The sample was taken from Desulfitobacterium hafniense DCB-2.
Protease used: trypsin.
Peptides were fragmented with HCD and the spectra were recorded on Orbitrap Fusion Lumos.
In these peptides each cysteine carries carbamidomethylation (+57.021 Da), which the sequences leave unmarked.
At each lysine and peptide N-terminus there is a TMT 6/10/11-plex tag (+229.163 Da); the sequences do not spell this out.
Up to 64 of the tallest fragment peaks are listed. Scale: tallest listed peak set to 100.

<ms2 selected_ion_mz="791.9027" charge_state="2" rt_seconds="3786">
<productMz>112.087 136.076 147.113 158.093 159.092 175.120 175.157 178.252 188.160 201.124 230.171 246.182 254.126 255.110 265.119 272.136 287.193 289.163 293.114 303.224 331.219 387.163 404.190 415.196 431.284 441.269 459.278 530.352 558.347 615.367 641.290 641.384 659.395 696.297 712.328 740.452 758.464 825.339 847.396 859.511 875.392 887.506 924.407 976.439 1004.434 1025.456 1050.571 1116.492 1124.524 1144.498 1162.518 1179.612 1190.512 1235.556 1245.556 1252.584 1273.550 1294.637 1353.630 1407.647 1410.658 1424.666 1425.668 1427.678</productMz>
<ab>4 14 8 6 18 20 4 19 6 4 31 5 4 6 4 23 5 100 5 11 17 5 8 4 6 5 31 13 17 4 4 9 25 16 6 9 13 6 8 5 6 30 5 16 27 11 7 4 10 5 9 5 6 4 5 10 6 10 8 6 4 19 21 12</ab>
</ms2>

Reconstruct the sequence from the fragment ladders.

Precursor m/z = 791.9027, charge = 2+, neutral mass = 1581.791 Da.

The y ions, taken from the C-terminus, build up from water plus a proton (19.018):
y1 175.120: +156.102 = R
y2 289.163: +114.043 = N
y3 404.190: +115.027 = D
y5 696.297: +292.107 = maybe E + Y; order not shown
y6 825.339: +129.042 = E
y7 924.407: +99.068 = V
y8 1025.456: +101.049 = T
y9 1124.524: +99.068 = V
y10 1252.584: +128.060 = Q
Gap from the last y ion to MH+: 330.21 = T with the terminal +229.16

b ladder, read from the N-terminal end, beginning with a proton (1.007):
b1 331.219: +330.212 = T with the terminal +229.16
b2 459.278: +128.059 = Q
b3 558.347: +99.069 = V
b4 659.395: +101.048 = T
b5 758.464: +99.069 = V
b6 887.506: +129.042 = E
b7 1050.571: +163.065 = Y
b8 1179.612: +129.041 = E
b9 1294.637: +115.025 = D
Remaining mass between the last b ion and MH+ - H2O: 270.15 = maybe N + R; order not shown

Matched to TQVTVEYEDNR, 1581.784 Da calc.

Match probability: 99%
Fragment annotation: R-NH3 immonium (112.087), Y immonium (136.076), y1-NH3 (158.093), y1 (175.120), int(VT) (201.124), intact tag (230.171), int(EY-CO) (265.119), y2-NH3 (272.136), y2 (289.163), int(EY) (293.114), a1 (303.224), b1 (331.219), y3-NH3 (387.163), y3 (404.190), a2 (431.284), b2-H2O (441.269), b2 (459.278), a3 (530.352), b3 (558.347), b4-H2O (641.384), b4 (659.395), y5 (696.297), b5-H2O (740.452), b5 (758.464), y6 (825.339), a6 (859.511), b6 (887.506), y7 (924.407), y8 (1025.456), b7 (1050.571), y9 (1124.524), b8 (1179.612), y10-NH3 (1235.556), y10 (1252.584), b9 (1294.637)